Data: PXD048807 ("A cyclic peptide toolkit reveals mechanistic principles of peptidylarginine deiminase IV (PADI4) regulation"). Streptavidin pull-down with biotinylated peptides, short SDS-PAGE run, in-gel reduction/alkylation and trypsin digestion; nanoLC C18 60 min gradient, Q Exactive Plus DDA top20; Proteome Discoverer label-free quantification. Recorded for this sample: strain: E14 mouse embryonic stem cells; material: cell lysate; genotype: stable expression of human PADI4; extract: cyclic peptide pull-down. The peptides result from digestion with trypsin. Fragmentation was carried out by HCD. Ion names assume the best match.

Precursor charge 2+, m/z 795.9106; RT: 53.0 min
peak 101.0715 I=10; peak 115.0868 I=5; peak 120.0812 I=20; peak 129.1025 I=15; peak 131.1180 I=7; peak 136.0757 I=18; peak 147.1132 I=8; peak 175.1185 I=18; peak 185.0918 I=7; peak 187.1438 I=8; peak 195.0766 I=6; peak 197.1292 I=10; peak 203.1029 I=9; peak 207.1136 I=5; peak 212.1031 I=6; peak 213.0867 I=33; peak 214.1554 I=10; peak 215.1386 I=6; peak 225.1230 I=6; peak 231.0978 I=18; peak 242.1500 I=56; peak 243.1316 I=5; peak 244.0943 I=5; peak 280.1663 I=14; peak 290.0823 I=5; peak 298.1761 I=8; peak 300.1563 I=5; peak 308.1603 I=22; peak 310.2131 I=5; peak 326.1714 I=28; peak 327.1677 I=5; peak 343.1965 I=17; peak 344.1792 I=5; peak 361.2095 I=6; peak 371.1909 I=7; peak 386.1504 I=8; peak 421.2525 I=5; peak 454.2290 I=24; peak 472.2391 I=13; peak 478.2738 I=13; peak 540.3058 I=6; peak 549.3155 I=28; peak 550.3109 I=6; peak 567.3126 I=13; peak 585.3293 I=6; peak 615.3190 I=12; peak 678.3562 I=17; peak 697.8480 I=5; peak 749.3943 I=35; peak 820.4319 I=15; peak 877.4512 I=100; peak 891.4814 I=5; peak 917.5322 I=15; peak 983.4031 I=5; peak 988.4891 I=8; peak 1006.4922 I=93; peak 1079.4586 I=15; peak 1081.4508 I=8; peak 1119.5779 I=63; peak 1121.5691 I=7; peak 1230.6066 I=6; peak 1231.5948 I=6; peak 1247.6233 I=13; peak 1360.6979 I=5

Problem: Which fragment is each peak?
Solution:
175.1185	y1
421.2525	y3
478.2738	y4
549.3155	y5
678.3562	y6
749.3943	y7
820.4319	y8
877.4512	y9
1006.4922	y10
1119.5779	y11
1247.6233	y12
1360.6979	y13
231.0978	b2
344.1792	b3
472.2391	b4
585.3293	b5
988.4891	y10-H2O
1230.6066	y12-NH3
615.3190	y12-H2O++
213.0867	b2-H2O
326.1714	b3-H2O
454.2290	b4-H2O
567.3126	b5-H2O
203.1029	a2
187.1438	int TL-CO
197.1292	int TL-H2O
214.1554	int LQ-CO
215.1386	int TL
225.1230	int LE-H2O
242.1500	int LQ
243.1316	int LE
300.1563	int LEG
343.1965	int TLQ
371.1909	int QLE
101.0715	Q immonium
120.0812	F immonium

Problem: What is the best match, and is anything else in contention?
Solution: ETLQLEGAAEAGFVR (very high)

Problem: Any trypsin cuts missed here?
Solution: No, none.

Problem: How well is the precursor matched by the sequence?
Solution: The mass error is +1.1 ppm, as the calculated m/z is 795.9097.

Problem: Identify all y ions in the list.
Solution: y1, y3, y4, y5, y6, y7, y8, y9, y10, y11, y12 and y13.